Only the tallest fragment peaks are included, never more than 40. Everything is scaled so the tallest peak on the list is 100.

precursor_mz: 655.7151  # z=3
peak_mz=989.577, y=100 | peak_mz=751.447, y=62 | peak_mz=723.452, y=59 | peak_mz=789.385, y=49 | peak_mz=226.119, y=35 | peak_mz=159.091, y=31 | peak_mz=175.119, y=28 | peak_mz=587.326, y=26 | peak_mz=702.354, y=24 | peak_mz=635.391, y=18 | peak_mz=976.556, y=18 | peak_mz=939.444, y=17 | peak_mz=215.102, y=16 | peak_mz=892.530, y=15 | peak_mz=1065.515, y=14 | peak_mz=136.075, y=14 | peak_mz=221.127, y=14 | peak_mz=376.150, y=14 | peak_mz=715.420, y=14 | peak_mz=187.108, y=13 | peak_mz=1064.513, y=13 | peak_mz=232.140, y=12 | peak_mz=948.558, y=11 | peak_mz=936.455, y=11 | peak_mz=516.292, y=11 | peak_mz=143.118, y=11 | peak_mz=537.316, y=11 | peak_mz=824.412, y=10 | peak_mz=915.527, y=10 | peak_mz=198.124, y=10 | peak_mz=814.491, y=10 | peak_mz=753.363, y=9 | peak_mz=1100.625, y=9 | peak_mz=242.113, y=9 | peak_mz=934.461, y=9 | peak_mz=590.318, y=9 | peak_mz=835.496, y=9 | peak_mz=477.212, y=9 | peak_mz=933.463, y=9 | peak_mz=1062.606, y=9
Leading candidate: GLVREPVPQPGSIYLLAR
How sure: 0.90
Modified residues: none | Monoisotopic mass: 1964.1207 Da | Mass error: +1.4 ppm | Bonds covered: 6 of 17 | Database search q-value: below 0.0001 | Source protein: SH2 domain-containing protein (DPMN_110729, A0A9D4QNB0) | Residues: 163-180
Peak annotations: y1 (175.12), y5 (635.39), y7 (835.50), y8 (892.53), y9 (989.58), b7 (751.45), b9 (976.56), b10++ (537.32), y10-NH3 (1100.63), a2 (143.12), a7 (723.45), a9 (948.56), int PGS (242.11), Y immonium (136.08)

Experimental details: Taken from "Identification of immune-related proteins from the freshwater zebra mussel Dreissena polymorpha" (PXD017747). The sample derives from Dreissena polymorpha. Enzyme: trypsin. The mass spectrometer used for acquisition was Q Exactive HF.